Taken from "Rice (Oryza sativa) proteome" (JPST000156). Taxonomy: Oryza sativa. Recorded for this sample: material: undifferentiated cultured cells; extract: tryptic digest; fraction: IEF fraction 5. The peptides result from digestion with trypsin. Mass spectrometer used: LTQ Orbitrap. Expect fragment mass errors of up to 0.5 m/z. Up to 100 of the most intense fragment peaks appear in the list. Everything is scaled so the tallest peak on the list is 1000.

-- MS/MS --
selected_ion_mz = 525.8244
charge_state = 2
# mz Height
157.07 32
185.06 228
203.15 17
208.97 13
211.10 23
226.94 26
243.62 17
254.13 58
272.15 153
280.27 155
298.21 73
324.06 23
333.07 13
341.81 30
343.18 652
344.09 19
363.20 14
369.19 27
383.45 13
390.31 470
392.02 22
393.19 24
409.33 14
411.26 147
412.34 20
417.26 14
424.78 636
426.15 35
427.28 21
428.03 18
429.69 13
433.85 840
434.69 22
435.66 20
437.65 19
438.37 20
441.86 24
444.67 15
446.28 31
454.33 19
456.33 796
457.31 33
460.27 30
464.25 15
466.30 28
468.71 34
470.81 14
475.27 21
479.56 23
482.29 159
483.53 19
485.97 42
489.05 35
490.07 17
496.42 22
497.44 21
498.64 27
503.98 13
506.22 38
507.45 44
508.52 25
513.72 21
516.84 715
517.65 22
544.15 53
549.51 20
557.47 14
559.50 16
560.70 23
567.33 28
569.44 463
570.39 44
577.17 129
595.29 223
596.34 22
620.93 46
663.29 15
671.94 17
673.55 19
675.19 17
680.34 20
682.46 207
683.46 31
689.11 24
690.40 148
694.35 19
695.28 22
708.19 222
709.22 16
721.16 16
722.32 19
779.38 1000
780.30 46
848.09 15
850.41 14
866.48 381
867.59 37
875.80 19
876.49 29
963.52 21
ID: SPSPLLLPAR
Est. probability: 99%
Modified residues: none | Molecular formula: C48H83N13O13 | Monoisotopic mass: 1049.6233 Da | Precursor mass error: +10.4 ppm | Bond coverage: 8 of 9
Fragment assignments: 779.38 -> y7; 433.85 -> y8 2+; 456.33 -> y4; 516.84 -> precursor-H2O 2+; 343.18 -> y3; 390.31 -> y7 2+; 569.44 -> y5; 866.48 -> y8; 185.06 -> b2; 595.29 -> b6; 708.19 -> b7; 682.46 -> y6; 482.29 -> b5; 272.15 -> b3; 690.40 -> b7-H2O; 577.17 -> b6-H2O; 254.13 -> b3-H2O; 780.30 -> y7 13C; 570.39 -> y5 13C; 867.59 -> y8 13C; 457.31 -> y4 13C; 683.46 -> y6 13C; 876.49 -> b9; 369.19 -> b4; 596.34 -> b6 13C; 963.52 -> y9; 709.22 -> b7 13C